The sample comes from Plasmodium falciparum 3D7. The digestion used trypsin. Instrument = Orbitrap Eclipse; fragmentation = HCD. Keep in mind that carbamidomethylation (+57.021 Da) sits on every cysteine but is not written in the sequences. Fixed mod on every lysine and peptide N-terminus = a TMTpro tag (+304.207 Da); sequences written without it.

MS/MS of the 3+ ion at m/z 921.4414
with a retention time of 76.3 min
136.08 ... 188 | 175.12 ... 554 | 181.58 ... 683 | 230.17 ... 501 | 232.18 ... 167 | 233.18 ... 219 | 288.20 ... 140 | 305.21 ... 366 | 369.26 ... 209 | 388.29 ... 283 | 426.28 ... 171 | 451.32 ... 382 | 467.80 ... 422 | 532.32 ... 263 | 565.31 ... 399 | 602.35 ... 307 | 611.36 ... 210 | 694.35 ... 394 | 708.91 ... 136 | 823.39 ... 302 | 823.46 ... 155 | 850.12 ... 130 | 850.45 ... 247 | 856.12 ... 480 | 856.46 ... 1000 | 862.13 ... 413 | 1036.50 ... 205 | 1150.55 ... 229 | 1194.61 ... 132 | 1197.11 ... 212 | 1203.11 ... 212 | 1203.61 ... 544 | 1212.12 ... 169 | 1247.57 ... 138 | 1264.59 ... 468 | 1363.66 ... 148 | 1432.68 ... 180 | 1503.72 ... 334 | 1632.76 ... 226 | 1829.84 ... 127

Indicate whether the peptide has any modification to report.
The answer is yes: phosphorylation on T3 and phosphorylation on S6.

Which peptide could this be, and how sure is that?
KNT(+79.97)EAS(+79.97)VNNNVEENYLR (99%)

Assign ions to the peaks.
136.08 Imm-Y
175.12 y1
288.20 y2
305.21 intact tag
369.26 b1^2+
426.28 b2^2+
467.80 b3-H3PO4^2+
532.32 b4-H3PO4^2+
565.31 y4
694.35 y5
823.39 y6
1036.50 y8
1150.55 y9
1247.57 y10-NH3
1264.59 y10
1363.66 y11
1432.68 y12-H3PO4
1503.72 y13-H3PO4
1632.76 y14-H3PO4